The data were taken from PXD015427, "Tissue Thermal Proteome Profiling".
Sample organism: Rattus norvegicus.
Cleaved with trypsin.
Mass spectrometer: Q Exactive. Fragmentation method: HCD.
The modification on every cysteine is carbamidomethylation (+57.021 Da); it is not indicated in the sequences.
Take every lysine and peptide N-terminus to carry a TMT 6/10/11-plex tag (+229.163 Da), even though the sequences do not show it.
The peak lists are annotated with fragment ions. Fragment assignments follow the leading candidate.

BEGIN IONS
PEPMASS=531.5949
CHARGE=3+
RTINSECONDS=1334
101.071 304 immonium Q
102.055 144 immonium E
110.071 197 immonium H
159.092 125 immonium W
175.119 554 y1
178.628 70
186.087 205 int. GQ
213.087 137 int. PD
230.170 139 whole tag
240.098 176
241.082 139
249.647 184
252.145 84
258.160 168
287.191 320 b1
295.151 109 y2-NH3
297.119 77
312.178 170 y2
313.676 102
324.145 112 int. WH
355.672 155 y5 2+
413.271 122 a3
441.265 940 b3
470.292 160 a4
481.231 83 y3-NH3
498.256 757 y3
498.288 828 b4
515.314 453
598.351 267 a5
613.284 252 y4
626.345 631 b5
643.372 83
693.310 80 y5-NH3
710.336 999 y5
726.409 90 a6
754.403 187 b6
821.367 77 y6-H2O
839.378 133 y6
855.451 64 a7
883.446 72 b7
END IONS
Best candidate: GPGGQQEPDWHR 0.99
Precursor mass error: -4.1 ppm; Matched intensity: 85%; Observed mass: 1591.763 Da